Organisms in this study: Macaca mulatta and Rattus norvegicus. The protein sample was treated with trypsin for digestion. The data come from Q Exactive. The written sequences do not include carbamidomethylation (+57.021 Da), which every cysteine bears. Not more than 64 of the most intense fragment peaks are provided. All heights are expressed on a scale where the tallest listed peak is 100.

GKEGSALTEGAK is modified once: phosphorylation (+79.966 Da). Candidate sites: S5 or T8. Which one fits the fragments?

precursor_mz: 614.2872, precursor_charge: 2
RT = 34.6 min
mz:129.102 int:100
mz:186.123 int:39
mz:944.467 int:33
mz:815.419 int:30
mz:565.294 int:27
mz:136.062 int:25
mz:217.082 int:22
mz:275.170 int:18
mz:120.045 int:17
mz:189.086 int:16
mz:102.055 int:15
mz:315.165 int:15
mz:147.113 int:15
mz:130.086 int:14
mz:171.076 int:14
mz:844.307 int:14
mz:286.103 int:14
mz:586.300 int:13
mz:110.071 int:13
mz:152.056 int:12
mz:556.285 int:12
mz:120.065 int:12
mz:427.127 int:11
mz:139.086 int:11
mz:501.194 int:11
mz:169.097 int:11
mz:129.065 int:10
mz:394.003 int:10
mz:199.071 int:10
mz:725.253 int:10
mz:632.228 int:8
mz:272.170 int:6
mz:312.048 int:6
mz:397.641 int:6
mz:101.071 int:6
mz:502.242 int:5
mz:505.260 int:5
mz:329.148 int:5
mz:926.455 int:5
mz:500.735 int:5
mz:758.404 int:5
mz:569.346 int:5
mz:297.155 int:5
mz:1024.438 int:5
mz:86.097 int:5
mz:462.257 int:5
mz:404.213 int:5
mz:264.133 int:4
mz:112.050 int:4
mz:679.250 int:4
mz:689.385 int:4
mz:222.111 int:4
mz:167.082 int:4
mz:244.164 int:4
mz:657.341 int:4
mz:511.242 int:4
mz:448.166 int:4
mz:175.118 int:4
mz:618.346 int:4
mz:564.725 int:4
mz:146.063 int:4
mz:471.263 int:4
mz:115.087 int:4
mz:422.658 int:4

The site that agrees with y5 at 505.260, y6 at 618.346 and y7 at 689.385 is S5 and not T8. The site is S5, and the peptide is written GKEGS[Phospho]ALTEGAK.

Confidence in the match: 99%
Fragment assignments:
86.097,immonium L/I
102.055,immonium E
129.102,y1-H2O
130.086,y1-NH3
147.113,y1
169.097,b2-NH3
186.123,b2
275.170,y3
297.155,b3-H2O
315.165,b3
404.213,y4
505.260,y5
565.294,precursor-H3PO4++
618.346,y6
689.385,y7
758.404,y8-H3PO4
815.419,y9-H3PO4
944.467,y10-H3PO4
1024.438,y10-H2O